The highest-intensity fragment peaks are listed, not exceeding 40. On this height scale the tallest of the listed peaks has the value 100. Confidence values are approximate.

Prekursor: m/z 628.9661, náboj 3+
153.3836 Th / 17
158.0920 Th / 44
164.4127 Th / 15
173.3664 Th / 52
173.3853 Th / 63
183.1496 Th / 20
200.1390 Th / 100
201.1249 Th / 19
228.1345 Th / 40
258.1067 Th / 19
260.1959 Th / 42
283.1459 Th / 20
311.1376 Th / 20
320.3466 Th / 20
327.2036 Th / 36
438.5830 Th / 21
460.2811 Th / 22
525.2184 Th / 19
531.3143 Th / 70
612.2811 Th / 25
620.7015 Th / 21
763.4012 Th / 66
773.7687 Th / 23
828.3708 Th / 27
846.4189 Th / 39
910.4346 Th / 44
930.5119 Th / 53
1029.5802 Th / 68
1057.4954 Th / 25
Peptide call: NATNVEQAFM(+15.99)TMAAEIK
Posterior probability: 90%
Modified residues: oxidation on M10
Chemical formula: C79H129N21O28S2
Monoisotopic mass: 1883.8757 Da
Explained intensity: 32%
Backbone bonds with an ion: 6 of 16
Measured neutral mass: 1883.876 Da
Ion assignments: 531.3143 y5, 763.4012 y7, 910.4346 y8, 158.0920 a2, 260.1959 y2, 828.3708 b8, 1057.4954 y9, 460.2811 y4

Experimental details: Cleavage enzyme: trypsin. The peptide ions were fragmented by HCD; the mass spectrometer was LTQ Orbitrap Velos.